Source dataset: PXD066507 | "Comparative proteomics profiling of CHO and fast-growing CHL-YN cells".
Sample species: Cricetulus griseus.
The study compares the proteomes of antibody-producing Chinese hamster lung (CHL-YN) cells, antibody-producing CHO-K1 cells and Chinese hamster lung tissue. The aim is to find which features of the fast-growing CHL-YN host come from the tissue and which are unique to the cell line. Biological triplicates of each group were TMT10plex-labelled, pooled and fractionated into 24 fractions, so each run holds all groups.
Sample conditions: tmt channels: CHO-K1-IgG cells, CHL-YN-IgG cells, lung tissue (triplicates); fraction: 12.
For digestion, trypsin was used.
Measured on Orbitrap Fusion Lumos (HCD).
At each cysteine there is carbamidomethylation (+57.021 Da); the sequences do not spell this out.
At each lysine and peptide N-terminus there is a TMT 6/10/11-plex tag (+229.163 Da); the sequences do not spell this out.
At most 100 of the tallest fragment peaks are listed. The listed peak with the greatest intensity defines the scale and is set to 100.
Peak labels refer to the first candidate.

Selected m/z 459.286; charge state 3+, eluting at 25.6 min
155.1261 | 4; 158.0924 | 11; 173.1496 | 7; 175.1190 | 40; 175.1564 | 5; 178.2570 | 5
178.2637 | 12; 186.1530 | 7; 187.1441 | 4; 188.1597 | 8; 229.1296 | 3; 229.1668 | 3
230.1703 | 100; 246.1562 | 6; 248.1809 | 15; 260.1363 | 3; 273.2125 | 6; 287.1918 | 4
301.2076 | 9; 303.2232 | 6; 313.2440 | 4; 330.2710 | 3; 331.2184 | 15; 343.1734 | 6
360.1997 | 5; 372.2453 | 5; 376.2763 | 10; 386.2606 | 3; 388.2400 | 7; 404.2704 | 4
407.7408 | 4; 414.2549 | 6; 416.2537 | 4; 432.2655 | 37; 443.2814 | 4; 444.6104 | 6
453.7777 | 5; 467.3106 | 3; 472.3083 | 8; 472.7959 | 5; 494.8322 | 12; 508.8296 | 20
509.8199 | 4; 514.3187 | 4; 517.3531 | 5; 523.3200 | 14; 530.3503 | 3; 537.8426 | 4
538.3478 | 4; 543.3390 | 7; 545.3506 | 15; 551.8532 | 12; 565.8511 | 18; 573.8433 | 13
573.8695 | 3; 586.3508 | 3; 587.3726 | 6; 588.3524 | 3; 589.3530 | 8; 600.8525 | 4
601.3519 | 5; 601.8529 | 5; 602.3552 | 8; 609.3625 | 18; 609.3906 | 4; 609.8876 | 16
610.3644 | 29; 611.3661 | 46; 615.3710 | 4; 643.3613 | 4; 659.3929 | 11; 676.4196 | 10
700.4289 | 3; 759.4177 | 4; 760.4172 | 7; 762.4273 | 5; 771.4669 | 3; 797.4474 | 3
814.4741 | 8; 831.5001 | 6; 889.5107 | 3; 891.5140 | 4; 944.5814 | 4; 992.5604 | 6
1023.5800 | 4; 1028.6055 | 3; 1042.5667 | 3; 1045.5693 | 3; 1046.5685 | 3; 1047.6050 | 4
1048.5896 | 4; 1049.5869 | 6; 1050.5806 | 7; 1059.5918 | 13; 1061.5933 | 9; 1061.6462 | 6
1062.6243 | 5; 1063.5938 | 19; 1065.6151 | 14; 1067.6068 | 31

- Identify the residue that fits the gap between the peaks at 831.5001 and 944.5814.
  That is a gap of 113.0813, so it matches leucine or isoleucine (L/I) (residue mass 113.0841).

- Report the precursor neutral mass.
  1374.836 Da, obtained as 3 × (m/z − 1.00728).

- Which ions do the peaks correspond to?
  - 175.12: y1
- 246.16: y2
- 360.20: y3
- 831.50: y5
- 416.25: y5++
- 944.58: y6
- 472.80: y6++
- 523.32: y7++
- 331.22: b1
- 432.27: b2
- 545.35: b3
- 659.39: b4
- 508.83: b5++
- 565.85: b6++
- 158.09: y1-NH3
- 229.13: y2-NH3
- 343.17: y3-NH3
- 700.43: y4-NH3
- 814.47: y5-NH3
- 407.74: y5-NH3++
- 1028.61: y7-NH3
- 514.32: y7-H2O++
- 414.25: b2-H2O
- 303.22: a1
- 404.27: a2
- 517.35: a3
- 586.35: int NKN
- 230.17: whole tag

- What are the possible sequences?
  TTINKNAR
Probability correct: 0.99